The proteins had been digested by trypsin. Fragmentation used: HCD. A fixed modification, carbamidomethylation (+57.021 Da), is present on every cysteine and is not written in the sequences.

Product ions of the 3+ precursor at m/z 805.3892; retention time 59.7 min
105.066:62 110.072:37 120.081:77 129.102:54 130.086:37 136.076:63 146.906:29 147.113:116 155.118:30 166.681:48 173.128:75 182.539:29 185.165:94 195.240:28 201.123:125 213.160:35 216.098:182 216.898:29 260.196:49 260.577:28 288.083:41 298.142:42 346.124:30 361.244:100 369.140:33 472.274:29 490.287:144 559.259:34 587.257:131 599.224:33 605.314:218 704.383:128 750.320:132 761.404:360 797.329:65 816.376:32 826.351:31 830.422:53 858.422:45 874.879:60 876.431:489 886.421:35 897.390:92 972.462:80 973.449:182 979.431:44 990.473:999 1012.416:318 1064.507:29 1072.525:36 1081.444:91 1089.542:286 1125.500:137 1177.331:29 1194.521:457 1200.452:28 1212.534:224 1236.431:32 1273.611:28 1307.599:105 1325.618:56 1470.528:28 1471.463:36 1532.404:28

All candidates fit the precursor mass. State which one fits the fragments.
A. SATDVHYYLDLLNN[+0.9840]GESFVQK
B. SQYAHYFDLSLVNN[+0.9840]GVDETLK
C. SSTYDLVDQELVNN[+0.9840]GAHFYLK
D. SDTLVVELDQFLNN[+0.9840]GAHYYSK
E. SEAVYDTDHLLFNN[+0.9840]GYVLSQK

B. The counts of b and y ions that match are 1 for A, 18 for B, 3 for C, 1 for D and 1 for E.

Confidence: 99%
Explained peaks: 110.072: immonium H, 120.081: immonium F, 129.102: y1-H2O, 130.086: y1-NH3, 136.076: immonium Y, 147.113: y1, 173.128: LS-CO internal, 185.165: LV-CO internal, 201.123: LS internal, 213.160: LV internal, 216.098: b2, 260.196: y2, 346.124: DET internal, 361.244: y3, 472.274: y4-H2O, 490.287: y4, 559.259: a5, 587.257: b5, 605.314: y5, 704.383: y6, 750.320: b6, 761.404: y7, 858.422: y8-H2O, 876.431: y8, 897.390: b7, 972.462: y9-H2O, 973.449: y9-NH3, 990.473: y9, 1012.416: b8, 1072.525: y10-NH3, 1089.542: y10, 1125.500: b9, 1194.521: b10-H2O, 1212.534: b10, 1307.599: b11-H2O, 1325.618: b11